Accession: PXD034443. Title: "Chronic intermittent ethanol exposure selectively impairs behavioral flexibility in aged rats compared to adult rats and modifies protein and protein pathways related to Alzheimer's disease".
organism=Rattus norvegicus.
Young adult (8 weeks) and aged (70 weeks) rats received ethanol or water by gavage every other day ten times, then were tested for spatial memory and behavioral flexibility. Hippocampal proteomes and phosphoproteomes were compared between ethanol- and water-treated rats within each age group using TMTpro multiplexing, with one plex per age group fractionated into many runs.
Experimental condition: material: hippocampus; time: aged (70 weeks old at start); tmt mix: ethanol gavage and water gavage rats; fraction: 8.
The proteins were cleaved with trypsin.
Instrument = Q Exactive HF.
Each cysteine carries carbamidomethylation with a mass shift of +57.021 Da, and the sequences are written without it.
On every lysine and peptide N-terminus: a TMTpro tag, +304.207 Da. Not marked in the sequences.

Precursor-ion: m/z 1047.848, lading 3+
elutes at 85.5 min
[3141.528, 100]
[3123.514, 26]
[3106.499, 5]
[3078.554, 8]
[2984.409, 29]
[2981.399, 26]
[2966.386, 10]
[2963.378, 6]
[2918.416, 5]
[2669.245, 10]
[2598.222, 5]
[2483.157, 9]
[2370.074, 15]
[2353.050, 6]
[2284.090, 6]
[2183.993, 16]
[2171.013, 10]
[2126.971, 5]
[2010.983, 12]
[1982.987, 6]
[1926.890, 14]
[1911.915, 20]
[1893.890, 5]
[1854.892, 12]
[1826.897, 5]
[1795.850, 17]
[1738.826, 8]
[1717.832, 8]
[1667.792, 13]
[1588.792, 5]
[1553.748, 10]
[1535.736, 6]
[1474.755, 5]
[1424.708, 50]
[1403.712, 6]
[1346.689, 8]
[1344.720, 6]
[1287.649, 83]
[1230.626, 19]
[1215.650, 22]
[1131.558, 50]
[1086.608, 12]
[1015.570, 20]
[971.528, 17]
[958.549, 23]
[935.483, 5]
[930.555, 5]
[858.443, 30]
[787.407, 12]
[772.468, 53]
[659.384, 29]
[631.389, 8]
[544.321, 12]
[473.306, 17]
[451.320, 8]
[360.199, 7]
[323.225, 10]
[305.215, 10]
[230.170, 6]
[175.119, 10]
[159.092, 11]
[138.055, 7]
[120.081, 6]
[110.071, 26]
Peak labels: 175.12 y1, 360.20 y3, 544.32 y5, 787.41 y7, 858.44 y8, 971.53 y9, 1131.56 y10, 1230.63 y11, 1287.65 y12, 1424.71 y13, 1553.75 y14, 1667.79 y15, 1738.83 y16, 1795.85 y17, 1926.89 y18, 2126.97 y20, 2183.99 y21, 2370.07 y22, 2483.16 y23, 473.31 b2, 659.38 b3, 772.47 b4, 958.55 b5, 1015.57 b6, 1086.61 b7, 1215.65 b8, 1346.69 b9, 1403.71 b10, 1474.76 b11, 1588.79 b12, 1717.83 b13, 1854.89 b14, 1911.92 b15, 2010.98 b16, 2171.01 b17, 2284.09 b18, 2598.22 b21, 2669.25 b22, 1535.74 y14-H2O, 2353.05 y22-NH3, 1893.89 b15-H2O, 631.39 a3, 930.56 a5, 1826.90 a14, 1982.99 a16, 3141.53 prec, 110.07 Imm-H, 159.09 Imm-W, 305.22 intact tag
Match: PAWLWGAEMGANEHGVCIANEAINAR [99%]
Mods: only the fixed ones
Chemical formula: C131[13C]7H210N38[15N]2O40S2
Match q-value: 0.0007
From protein: Secernin-1 (Scrn1, Q6AY84)
Species: Rattus norvegicus
Residues whose order the peaks leave open: P1-A2, N20-E21, N24-A25